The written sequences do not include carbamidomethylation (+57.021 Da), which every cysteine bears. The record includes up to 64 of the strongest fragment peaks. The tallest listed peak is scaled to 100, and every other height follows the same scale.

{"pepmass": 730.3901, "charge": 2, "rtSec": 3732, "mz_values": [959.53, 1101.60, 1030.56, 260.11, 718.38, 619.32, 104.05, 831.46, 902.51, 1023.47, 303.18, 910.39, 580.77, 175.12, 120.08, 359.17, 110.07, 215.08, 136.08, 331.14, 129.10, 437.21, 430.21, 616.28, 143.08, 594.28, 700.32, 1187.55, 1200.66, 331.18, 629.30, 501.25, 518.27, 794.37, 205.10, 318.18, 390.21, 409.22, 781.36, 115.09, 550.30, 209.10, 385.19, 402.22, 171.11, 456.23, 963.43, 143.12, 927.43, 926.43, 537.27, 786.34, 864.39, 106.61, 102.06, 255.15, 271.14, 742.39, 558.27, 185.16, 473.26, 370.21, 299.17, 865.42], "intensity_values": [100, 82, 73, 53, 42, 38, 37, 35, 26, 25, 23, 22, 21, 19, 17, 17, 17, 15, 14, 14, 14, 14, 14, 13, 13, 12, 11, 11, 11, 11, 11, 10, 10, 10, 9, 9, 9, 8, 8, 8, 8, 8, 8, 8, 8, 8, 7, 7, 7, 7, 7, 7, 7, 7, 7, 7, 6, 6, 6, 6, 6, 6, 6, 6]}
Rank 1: GAMVAAGALVTQNTR (99%)
Precursor mass error: +3.0 ppm | Matched intensity: 63% | Cleavages seen: 11 of 14 | Protein: Uncharacterized protein (AXG93_1052s1320, A0A176VU33) | Order taken from the database: G1-M3, N13-T14
Explained peaks: 104.05 immonium M, 115.09 int AA-28, 143.08 int AA, 143.12 int VA-28, 171.11 int VA, 175.12 y1, 260.11 b3, 271.14 int AAGA, 299.17 int VAAG, 331.18 a4, 359.17 b4, 390.21 y3, 402.22 a5, 430.21 b5, 473.26 a6, 501.25 b6, 518.27 y4, 558.27 b7, 619.32 y5, 629.30 b8, 718.38 y6, 742.39 b9, 831.46 y7, 902.51 y8, 959.53 y9, 1030.56 y10, 1101.60 y11, 1200.66 y12

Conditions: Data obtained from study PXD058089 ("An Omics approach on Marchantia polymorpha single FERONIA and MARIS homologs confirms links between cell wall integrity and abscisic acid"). organism=Marchantia polymorpha. The sample: run type: fraction series; material: thallus with rhizoids; pooled conditions: Tak-1, Tak-2, Mpfer-1, Mpmri-1; extract: strong cation exchange fractionation; fraction: SCX fraction 7. Protease for the digest: trypsin. Spectra were acquired by HCD fragmentation; the instrument was Q Exactive Plus.